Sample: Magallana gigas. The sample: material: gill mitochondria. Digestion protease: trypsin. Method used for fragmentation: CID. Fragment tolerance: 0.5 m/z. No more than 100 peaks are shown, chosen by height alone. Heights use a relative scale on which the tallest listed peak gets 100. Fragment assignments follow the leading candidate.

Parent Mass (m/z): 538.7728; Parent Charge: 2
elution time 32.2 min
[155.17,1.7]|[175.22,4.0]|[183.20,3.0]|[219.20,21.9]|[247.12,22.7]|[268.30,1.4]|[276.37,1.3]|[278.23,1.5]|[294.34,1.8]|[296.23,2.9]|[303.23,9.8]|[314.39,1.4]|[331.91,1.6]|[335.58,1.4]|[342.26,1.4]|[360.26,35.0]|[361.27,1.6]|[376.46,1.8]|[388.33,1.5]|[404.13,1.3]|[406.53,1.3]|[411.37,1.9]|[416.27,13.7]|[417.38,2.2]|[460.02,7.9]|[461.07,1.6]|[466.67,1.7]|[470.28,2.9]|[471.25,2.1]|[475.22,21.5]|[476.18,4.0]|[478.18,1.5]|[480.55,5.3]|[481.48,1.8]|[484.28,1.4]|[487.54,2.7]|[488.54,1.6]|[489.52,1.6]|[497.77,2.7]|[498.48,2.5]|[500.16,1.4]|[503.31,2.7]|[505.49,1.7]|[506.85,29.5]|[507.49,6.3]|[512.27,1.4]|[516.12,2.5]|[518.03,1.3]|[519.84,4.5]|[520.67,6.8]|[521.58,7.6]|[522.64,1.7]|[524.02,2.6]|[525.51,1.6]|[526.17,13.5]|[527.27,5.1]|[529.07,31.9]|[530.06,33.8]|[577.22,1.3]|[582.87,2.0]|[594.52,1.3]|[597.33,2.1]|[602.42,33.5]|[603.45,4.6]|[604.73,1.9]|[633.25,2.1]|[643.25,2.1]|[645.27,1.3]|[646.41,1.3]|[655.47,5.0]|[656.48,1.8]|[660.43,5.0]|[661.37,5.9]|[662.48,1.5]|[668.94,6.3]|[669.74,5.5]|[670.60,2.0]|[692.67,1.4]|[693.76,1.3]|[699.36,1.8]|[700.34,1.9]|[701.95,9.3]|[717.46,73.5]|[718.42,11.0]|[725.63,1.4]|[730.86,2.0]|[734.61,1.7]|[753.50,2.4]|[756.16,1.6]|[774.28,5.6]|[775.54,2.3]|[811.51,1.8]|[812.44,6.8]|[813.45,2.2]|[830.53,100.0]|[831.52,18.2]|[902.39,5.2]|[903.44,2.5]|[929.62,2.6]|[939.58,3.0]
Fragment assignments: 175.22 [y1] | 219.20 [a2] | 247.12 [b2] | 303.23 [y2] | 360.26 [b3] | 361.27 [b3 isotope] | 416.27 [y3] | 417.38 [y3 isotope] | 475.22 [b4] | 476.18 [b4 isotope] | 530.06 [precursor-H2O++] | 602.42 [y5] | 603.45 [y5 isotope] | 643.25 [b6-H2O] | 661.37 [b6] | 662.48 [b6 isotope] | 717.46 [y6] | 718.42 [y6 isotope] | 774.28 [b7] | 812.44 [y7-H2O] | 830.53 [y7] | 831.52 [y7 isotope] | 902.39 [b8] | 903.44 [b8 isotope] | 929.62 [y8]
Putative peptide: M[+15.9949]VLDGEIQR (very high, 99%)
Bond coverage: 7 of 8 | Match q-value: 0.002 | Neutral mass: 1075.531 Da | Residues whose order the peaks leave open: G5-E6